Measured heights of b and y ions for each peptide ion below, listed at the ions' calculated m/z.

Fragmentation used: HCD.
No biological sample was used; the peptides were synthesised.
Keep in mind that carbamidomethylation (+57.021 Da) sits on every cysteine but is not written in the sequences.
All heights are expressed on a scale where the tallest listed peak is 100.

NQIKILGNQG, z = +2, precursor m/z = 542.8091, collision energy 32
204.098 20 y2+
243.109 100 b2+
318.141 5 y3+
356.193 33 b3+
375.162 6 y4+
441.264 4 b8++
484.288 5 b4+
488.246 8 y5+
505.293 4 b9++
597.372 22 b5+
601.330 3 y6+
710.456 18 b6+
729.425 31 y7+
767.477 21 b7+
842.509 34 y8+
881.520 10 b8+

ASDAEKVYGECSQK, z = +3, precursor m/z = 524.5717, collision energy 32
147.113 10 y1+
159.076 42 b2+
274.103 15 b3+
275.171 3 y2+
345.140 2 b4+
362.203 10 y3+
436.184 5 y7++
474.183 4 b5+
522.234 23 y4+
549.766 27 y9++
602.278 2 b6+
614.287 13 y10++
649.806 41 y11++
651.277 7 y5+
701.346 14 b7+
707.319 98 y12++
708.298 84 y6+
750.835 73 y13++
864.410 1 b8+
871.361 100 y7+
970.430 56 y8+
1098.525 11 y9+
1227.567 2 y10+

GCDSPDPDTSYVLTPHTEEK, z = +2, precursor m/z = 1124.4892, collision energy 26
218.059 10 b2+
420.118 30 b4+
506.246 8 y4+
632.198 23 b6+
643.305 11 y5+
740.357 100 y6+
808.894 26 y14++
841.405 36 y7+
844.278 9 b8+
914.934 41 y16++
954.489 31 y8+
958.450 18 y17++
1015.963 5 y18++
1053.557 13 y9+
1195.421 8 b11+
1216.621 8 y10+
1294.489 6 b12+
1303.653 13 y11+
1404.701 16 y12+
1407.573 12 b13+
1508.621 15 b14+
1616.780 41 y14+
1731.807 6 y15+
1828.860 8 y16+

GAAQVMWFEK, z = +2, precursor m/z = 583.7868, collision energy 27
129.066 21 b2+
147.113 11 y1+
200.103 69 b3+
276.155 11 y2+
328.162 19 b4+
370.675 2 y5++
423.224 28 y3+
427.230 14 b5+
484.239 9 y7++
519.758 11 y8++
558.270 5 b6+
609.303 39 y4+
740.344 92 y5+
744.350 2 b7+
839.412 100 y6+
891.418 2 b8+
967.471 27 y7+
1020.461 1 b9+
1038.508 16 y8+

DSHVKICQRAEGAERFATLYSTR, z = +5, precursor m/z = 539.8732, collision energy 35
175.119 40 y1+
182.103 2 y3++
203.066 6 b2+
263.635 12 y4++
276.167 15 y2+
320.177 1 y5++
340.125 31 b3+
340.690 2 b6++
363.199 100 y3+
375.526 1 b9+++
439.194 12 b4+
442.219 2 b11+++
461.226 2 b12+++
526.262 68 y4+
557.804 4 y9++
567.289 5 b5+
576.632 3 y15+++
579.953 2 b15+++
619.318 17 y16+++
622.325 4 y10++
639.346 10 y5+
652.655 6 b17+++
657.844 1 y11++
672.662 39 y17+++
686.354 33 y12++
710.357 25 y18+++
724.032 10 b19+++
740.394 4 y6+
750.876 2 y13++
753.055 16 y19+++
778.387 2 b20+++
786.078 8 y20+++
811.431 2 y7+
958.499 2 y8+
1029.003 2 b18++

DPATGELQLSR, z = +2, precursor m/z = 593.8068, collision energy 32
175.119 8 y1+
213.087 50 b2+
262.151 10 y2+
284.124 53 b3+
375.235 12 y3+
385.172 18 b4+
442.193 4 b5+
452.248 2 y8++
503.294 18 y4+
536.293 16 y10++
571.236 6 b6+
616.378 29 y5+
684.320 2 b7+
745.420 17 y6+
802.442 100 y7+
812.378 1 b8+
903.489 88 y8+
974.527 40 y9+